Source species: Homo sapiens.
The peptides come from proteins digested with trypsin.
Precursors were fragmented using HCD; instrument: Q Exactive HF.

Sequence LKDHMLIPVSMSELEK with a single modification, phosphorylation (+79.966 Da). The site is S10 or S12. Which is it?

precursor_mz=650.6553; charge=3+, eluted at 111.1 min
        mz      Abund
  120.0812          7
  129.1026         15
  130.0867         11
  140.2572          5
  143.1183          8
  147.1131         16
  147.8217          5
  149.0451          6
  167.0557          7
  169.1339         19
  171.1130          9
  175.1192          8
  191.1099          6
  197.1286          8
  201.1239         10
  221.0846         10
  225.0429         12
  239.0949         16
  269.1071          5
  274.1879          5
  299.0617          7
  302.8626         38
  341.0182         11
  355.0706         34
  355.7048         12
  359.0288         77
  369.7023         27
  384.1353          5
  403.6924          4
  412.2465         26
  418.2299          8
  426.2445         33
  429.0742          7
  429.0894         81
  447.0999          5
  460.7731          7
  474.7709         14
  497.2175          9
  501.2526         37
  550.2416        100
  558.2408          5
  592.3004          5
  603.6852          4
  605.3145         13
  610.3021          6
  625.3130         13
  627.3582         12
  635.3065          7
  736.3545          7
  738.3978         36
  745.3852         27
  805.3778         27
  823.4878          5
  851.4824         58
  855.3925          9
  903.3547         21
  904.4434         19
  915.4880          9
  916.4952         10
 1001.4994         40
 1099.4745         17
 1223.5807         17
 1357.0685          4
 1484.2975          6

The modification lies on S10, hence LKDHMLIPVS(+79.97)MSELEK. Fits S10, not S12: y5 at 605.3145 and y6 at 736.3545.

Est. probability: 99%
Peak annotations: {"129.10": "y1-H2O", "130.09": "y1-NH3", "147.11": "y1", "169.13": "int. PV-CO", "197.13": "int. PV", "269.11": "int. HM", "369.70": "b6++", "384.14": "int. DHM", "426.24": "b7++", "474.77": "b8++", "497.22": "int. DHML", "501.25": "y4-NH3", "550.24": "y9++", "605.31": "y5", "625.31": "b5", "736.35": "y6", "738.40": "b6", "805.38": "y7-H3PO4", "823.49": "a7", "851.48": "b7", "903.35": "y7", "904.44": "y8-H3PO4", "1001.50": "y9-H3PO4", "1099.47": "y9"}